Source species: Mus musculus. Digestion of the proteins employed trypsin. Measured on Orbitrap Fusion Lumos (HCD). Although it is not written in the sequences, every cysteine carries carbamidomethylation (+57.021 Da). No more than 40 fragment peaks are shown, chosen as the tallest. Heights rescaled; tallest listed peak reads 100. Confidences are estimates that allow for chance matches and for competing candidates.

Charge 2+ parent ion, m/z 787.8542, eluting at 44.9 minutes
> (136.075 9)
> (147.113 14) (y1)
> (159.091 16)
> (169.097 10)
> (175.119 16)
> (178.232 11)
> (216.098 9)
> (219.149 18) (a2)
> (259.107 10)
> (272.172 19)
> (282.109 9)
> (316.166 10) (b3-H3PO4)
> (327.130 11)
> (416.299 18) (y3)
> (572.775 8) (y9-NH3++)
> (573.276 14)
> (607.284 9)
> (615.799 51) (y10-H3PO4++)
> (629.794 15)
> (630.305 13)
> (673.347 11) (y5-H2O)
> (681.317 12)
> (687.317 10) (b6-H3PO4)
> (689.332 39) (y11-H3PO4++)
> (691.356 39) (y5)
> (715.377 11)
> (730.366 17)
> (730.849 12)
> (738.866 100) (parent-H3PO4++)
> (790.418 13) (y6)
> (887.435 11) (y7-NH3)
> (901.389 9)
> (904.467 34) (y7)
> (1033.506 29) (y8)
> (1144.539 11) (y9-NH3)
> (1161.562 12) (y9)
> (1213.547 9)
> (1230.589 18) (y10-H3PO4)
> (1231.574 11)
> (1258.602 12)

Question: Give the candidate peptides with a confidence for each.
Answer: {"VFS[Phospho]QENVCDRIK": 0.99}

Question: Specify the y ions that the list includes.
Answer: y1, y3, y5, y6, y7, y8 and y9.

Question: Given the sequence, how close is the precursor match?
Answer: Since the calculated m/z is 787.8553, the error works out to -1.4 ppm.

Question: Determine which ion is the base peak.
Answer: The peak at m/z 738.866 belongs to parent-H3PO4++, i.e. the whole peptide after loss of phosphoric acid.

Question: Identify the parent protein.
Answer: Capping protein inhibiting regulator of actin like (Cracdl, E9Q3M9), residues 111 to 122.